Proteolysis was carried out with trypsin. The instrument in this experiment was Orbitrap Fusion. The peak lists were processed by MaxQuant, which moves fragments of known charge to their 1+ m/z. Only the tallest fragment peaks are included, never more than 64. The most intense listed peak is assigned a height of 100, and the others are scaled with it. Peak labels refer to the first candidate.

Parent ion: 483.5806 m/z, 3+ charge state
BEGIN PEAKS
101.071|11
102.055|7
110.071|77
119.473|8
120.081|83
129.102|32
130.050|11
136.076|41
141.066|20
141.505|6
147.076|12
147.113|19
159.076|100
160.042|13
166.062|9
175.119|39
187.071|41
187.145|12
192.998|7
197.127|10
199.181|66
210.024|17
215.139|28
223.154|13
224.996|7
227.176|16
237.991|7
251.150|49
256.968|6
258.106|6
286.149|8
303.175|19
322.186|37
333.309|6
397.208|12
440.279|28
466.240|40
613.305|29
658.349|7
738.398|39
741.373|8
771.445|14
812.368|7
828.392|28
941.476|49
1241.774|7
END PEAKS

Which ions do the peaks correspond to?
y1 175.119, y2 303.175, y3 466.240, y4 613.305, y5 741.373, y6 828.392, y7 941.476, b2 187.071, b3 258.106, y2-NH3 286.149, y11-H2O²⁺ 658.349, a2 159.076, internal-LH-CO 223.154, internal-LH 251.150, internal-ALH 322.186, Q immonium 101.071, H immonium 110.071, F immonium 120.081, Y immonium 136.076

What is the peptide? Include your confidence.
DAALHLSQFYQR [near certain]

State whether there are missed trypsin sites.
There are none.

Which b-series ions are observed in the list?
b2 and b3.

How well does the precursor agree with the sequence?
Calculation gives m/z 483.5809, hence an error of -0.6 ppm.